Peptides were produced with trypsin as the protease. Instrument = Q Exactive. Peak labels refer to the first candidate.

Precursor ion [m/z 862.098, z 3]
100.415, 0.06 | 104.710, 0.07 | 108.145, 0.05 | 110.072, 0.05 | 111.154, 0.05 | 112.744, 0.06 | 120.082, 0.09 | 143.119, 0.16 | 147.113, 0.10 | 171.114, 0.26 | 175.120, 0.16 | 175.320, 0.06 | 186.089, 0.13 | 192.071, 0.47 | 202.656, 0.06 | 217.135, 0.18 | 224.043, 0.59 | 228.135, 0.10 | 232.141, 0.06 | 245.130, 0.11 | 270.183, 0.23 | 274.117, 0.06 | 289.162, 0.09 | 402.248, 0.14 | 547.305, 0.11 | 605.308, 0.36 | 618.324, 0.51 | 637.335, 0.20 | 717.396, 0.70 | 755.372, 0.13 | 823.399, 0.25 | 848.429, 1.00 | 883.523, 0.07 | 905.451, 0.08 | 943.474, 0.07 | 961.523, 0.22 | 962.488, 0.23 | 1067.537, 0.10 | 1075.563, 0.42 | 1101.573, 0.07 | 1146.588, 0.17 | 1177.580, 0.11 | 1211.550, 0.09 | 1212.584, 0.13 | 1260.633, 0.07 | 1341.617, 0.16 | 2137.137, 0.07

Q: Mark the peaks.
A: y7 = 848.429, y6 = 717.396, y5 = 618.324, y9 = 1075.563, b2 = 171.114, b8 = 823.399, y8 = 961.523, b6 = 637.335, int(PF-CO) = 217.135, y10 = 1146.588, y1 = 175.120, a2 = 143.119, y3 = 402.248, b15++ = 755.372, int(NA) = 186.089, int(PF) = 245.130, int(LN) = 228.135, y2 = 289.162, immonium F = 120.082, b12 = 1211.550, y11 = 1260.633, immonium H = 110.072

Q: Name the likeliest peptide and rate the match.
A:
* GIETHVGEPFSGLNANLMVSEINR: confident, 99%

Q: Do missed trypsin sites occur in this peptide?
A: Missed sites: 0.

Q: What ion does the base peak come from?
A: The signal at m/z 848.429 is annotated y7: the last 7 residues (MVSEINR), charge 1+.

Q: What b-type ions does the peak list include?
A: b2, b6, b8, b12 and b15.

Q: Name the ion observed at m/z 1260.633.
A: The peak at m/z 1260.633 is assigned to y11, which represents the last 11 residues (NANLMVSEINR), charge 1+.